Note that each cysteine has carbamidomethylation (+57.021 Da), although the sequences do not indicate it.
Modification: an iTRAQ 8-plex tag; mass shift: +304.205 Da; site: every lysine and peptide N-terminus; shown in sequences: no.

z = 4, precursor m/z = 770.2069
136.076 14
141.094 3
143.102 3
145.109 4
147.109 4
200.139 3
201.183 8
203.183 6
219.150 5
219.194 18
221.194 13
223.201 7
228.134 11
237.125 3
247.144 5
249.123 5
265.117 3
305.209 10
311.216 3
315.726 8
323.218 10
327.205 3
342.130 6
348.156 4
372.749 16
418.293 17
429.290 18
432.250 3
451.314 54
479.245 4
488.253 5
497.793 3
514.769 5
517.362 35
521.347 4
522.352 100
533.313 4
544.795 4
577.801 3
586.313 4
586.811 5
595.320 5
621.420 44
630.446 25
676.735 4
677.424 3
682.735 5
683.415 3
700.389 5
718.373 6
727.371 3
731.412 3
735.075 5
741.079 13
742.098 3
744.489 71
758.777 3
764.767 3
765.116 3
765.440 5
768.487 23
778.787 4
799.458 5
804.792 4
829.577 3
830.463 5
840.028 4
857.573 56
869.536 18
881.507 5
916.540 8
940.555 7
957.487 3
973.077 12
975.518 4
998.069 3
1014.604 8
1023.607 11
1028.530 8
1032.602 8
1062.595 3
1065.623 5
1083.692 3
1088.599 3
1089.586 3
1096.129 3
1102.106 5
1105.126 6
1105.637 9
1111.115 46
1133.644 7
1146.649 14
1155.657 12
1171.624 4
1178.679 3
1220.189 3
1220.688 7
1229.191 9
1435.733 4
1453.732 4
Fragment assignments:
ion	m/z
y1	451.314
y2	522.352
y3	621.420
y3(2+)	311.216
y4	768.487
y5	869.536
y6	1032.602
y7	1133.644
y9(2+)	840.028
y11(2+)	940.555
y12(2+)	998.069
y13(2+)	1062.595
y14(2+)	1111.115
y14(3+)	741.079
b1	418.293
b2	517.362
b3	630.446
b4	744.489
b5	857.573
b11(2+)	916.540
b12(2+)	973.077
b13(2+)	1023.607
b14(2+)	1105.126
b15(2+)	1155.657
b16(2+)	1229.191
y14-18(2+)	1102.106
b14-18(2+)	1096.129
b15-18(2+)	1146.649
b16-18(2+)	1220.189
b16-17(2+)	1220.688
a5	829.577
internal IN-28	200.139
internal FV-28	219.150
internal IN	228.134
internal FV	247.144
internal TF	249.123
internal TY	265.117
internal PED	342.130
internal LTYT	479.245
imm. Y	136.076
whole tag	305.209
b14(2+)+i	1105.637
What it could be: {"LVINLPEDNSKLTYTFVAK": "99%"}
Mods: only the fixed ones
Calculated mass: 3076.7941 Da
Precursor error: +1.4 ppm
Intensity explained: 70%
Backbone bonds with an ion: 17 of 18
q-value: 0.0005
Taxon: Phaeodactylum tricornutum

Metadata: Species of origin: Phaeodactylum tricornutum. Recorded for this sample: material: cells. The digestion used trypsin. The measurements were made on LTQ Orbitrap Velos.